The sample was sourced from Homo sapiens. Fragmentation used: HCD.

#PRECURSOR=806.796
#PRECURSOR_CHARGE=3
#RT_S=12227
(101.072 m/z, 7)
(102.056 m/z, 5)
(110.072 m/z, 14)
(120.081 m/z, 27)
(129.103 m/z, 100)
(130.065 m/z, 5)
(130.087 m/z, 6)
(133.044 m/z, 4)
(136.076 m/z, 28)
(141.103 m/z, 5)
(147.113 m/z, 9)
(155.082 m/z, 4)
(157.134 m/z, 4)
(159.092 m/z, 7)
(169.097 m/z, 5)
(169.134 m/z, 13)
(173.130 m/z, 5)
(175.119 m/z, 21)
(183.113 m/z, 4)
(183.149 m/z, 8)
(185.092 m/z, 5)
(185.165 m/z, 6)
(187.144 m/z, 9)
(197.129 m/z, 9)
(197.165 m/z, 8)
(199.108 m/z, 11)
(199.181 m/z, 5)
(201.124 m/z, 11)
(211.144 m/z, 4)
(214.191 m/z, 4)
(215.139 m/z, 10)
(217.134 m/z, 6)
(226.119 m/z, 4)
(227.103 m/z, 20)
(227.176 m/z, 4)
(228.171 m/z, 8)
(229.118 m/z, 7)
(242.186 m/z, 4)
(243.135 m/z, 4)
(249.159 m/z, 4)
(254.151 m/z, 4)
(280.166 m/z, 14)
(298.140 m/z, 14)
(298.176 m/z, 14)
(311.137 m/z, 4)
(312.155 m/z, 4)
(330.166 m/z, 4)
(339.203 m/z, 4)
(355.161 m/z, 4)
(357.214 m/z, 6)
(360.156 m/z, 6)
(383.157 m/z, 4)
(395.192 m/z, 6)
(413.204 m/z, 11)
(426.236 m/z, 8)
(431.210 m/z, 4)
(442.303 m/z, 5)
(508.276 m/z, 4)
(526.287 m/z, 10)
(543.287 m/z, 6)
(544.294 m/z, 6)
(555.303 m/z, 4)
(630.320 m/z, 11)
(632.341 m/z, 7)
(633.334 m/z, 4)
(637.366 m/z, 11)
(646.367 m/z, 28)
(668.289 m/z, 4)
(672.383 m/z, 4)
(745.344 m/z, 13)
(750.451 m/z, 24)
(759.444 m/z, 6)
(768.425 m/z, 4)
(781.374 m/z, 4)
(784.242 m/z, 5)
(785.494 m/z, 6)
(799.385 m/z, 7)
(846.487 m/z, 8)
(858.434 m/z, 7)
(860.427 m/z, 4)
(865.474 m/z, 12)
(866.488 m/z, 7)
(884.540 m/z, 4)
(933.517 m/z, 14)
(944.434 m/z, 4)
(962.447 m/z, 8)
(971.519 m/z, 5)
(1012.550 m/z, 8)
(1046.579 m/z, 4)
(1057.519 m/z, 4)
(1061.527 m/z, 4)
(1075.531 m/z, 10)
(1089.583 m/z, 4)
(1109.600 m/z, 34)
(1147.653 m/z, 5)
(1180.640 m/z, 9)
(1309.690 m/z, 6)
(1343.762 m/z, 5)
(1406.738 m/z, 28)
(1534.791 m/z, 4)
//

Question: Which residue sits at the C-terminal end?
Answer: Arginine, symbol R.

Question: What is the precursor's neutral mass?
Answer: A neutral mass of 2417.366 Da follows from (m/z − 1.00728) × 3.

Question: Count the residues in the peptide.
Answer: The peptide is 21 residues long.

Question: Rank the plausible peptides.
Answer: KIDLTTIVKPEAPFDLSVIYR, 99%

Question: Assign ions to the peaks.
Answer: y1+ = 175.119 | y5+ = 637.366 | y6+ = 750.451 | y7+ = 865.474 | y8+ = 1012.550 | y9+ = 1109.600 | y9++ = 555.303 | y10+ = 1180.640 | y11+ = 1309.690 | y12+ = 1406.738 | b2+ = 242.186 | b3+ = 357.214 | b6+ = 672.383 | b8+ = 884.540 | b3-H2O+ = 339.203 | a2+ = 214.191 | internal-PEA = 298.140 | internal-DLT-H2O = 312.155 | internal-DLT = 330.166 | internal-PFD = 360.156 | internal-PEAP = 395.192 | internal-KPEA = 426.236 | internal-TIVK = 442.303 | imm. E = 102.056 | imm. F = 120.081 | imm. Y = 136.076